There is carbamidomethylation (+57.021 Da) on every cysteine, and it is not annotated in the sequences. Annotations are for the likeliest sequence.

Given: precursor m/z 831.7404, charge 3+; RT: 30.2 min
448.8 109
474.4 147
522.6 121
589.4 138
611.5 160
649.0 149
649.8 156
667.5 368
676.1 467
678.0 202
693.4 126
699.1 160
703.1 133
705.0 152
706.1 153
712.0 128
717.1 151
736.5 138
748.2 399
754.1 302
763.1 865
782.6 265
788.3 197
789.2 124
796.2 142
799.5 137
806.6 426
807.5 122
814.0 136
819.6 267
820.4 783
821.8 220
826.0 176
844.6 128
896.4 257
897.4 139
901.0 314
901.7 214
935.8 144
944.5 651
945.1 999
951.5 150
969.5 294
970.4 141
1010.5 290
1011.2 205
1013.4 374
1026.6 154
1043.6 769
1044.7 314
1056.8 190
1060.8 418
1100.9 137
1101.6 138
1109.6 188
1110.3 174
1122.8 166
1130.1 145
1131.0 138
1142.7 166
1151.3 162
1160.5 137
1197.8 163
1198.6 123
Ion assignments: 474.4 y4+, 522.6 y9++, 611.5 y5+, 649.0 y12++, 667.5 b14-H2O++, 676.1 y20+++ or b14++, 693.4 b6+, 706.1 y14++, 717.1 b15-H2O++, 754.1 y22+++ or y16-H2O++, 763.1 y16++, 782.6 y7+, 799.5 b16++, 806.6 b7+, 807.5 b7+ 13C, 826.0 precursor-H2O+++, 844.6 y17++, 896.4 y8+, 897.4 y8+ 13C, 901.0 y18++, 944.5 y19++, 951.5 b8-H2O+, 969.5 b8+, 970.4 b8+ 13C, 1010.5 b20++, 1013.4 y20++, 1026.6 b9+, 1043.6 y9+, 1044.7 y9+ 13C, 1056.8 y21++, 1109.6 b22++, 1130.1 y22++, 1142.7 y10+, 1160.5 b23++, 1197.8 b12+, 1198.6 b12+ 13C
Top hit: SFFSHSIYGGGGPGVFNGNHVVTR
Confidence: 99%
Runners-up: none
PTMs: none; Theoretical neutral mass: 2492.1985 Da; Precursor mass error: +0.3 ppm; Cleavage: one end was not made by the enzyme; Residues the ladder does not order: S1-F2, P13-G14, G18-N19

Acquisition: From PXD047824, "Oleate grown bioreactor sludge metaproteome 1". Shotgun metaproteomics and 16S rRNA gene sequencing were used to identify pathways and key microorganisms in anaerobic conversion of long-chain fatty acids by bioreactor sludge communities. Communities degrading saturated (stearate) and unsaturated (oleate) fatty acids were compared; this dataset holds gel fractions of the oleate-grown sludge. Recorded for this sample: organism: bioreactor sludge microbial community; material: anaerobic bioreactor sludge; treatment: oleate (C18:1); medium: oleate; extract: SDS-PAGE gel fraction, trypsin digest; method: nanoLC-MS/MS, LTQ-Orbitrap. Proteins were proteolysed with trypsin. Fragmentation: CID. Low-resolution MS/MS; allow 0.5 m/z on fragment masses.